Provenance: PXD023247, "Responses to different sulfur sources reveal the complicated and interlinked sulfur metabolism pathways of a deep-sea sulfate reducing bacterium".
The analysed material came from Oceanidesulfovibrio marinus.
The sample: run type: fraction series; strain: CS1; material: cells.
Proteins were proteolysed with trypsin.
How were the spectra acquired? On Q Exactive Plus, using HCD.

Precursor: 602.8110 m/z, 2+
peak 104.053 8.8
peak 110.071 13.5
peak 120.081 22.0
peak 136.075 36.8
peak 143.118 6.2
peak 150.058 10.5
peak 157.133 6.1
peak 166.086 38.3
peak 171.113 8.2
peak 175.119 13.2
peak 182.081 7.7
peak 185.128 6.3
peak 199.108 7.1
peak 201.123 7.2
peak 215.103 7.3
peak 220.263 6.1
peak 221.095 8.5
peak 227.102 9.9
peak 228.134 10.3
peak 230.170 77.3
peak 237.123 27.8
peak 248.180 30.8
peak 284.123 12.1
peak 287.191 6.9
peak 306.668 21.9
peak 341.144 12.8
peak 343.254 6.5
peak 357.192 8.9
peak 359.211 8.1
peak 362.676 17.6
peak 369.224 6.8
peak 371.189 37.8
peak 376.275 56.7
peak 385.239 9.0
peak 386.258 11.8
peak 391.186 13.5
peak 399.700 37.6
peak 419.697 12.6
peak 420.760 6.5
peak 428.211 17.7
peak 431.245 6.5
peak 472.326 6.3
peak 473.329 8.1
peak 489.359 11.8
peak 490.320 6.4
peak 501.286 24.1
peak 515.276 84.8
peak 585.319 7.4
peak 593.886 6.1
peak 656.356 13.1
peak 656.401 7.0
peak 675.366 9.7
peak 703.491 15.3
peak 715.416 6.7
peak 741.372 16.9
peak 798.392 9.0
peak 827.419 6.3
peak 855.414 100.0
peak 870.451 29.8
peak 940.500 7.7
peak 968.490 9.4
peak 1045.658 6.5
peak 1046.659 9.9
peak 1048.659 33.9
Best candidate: (+229.16)-GGGNPEGGLAF
P(correct): 99%
Mods: a TMT 6/10/11-plex tag on the N-terminus; Formula: C50[13C]4H82N13[15N]O17; Monoisotopic mass: 1203.6087 Da; Error: -1.0 ppm; Bond coverage: 7 of 10; Protein match: ABC transporter substrate-binding protein (E8L03_15610, A0ABX6NI63); Taxon: Oceanidesulfovibrio marinus; Cleavage: one end was not made by the enzyme
Fragment matches:
peak 104.053 8.8 (none)
peak 110.071 13.5 (none)
peak 120.081 22.0 (Imm-F)
peak 136.075 36.8 (none)
peak 143.118 6.2 (none)
peak 150.058 10.5 (none)
peak 157.133 6.1 (none)
peak 166.086 38.3 (y1)
peak 171.113 8.2 (none)
peak 175.119 13.2 (none)
peak 182.081 7.7 (none)
peak 185.128 6.3 (none)
peak 199.108 7.1 (none)
peak 201.123 7.2 (none)
peak 215.103 7.3 (none)
peak 220.263 6.1 (none)
peak 221.095 8.5 (none)
peak 227.102 9.9 (none)
peak 228.134 10.3 (int(GGL))
peak 230.170 77.3 (cleaved tag)
peak 237.123 27.8 (y2)
peak 248.180 30.8 (none)
peak 284.123 12.1 (int(PEG))
peak 287.191 6.9 (b1)
peak 306.668 21.9 (none)
peak 341.144 12.8 (int(NPE))
peak 343.254 6.5 (none)
peak 357.192 8.9 (none)
peak 359.211 8.1 (none)
peak 362.676 17.6 (none)
peak 369.224 6.8 (none)
peak 371.189 37.8 (none)
peak 376.275 56.7 (none)
peak 385.239 9.0 (none)
peak 386.258 11.8 (none)
peak 391.186 13.5 (none)
peak 399.700 37.6 (none)
peak 419.697 12.6 (none)
peak 420.760 6.5 (none)
peak 428.211 17.7 (none)
peak 431.245 6.5 (none)
peak 472.326 6.3 (none)
peak 473.329 8.1 (none)
peak 489.359 11.8 (none)
peak 490.320 6.4 (none)
peak 501.286 24.1 (none)
peak 515.276 84.8 (b4)
peak 585.319 7.4 (none)
peak 593.886 6.1 (none)
peak 656.356 13.1 (none)
peak 656.401 7.0 (none)
peak 675.366 9.7 (none)
peak 703.491 15.3 (none)
peak 715.416 6.7 (none)
peak 741.372 16.9 (b6)
peak 798.392 9.0 (b7)
peak 827.419 6.3 (a8)
peak 855.414 100.0 (b8)
peak 870.451 29.8 (none)
peak 940.500 7.7 (a9)
peak 968.490 9.4 (b9)
peak 1045.658 6.5 (none)
peak 1046.659 9.9 (none)
peak 1048.659 33.9 (none)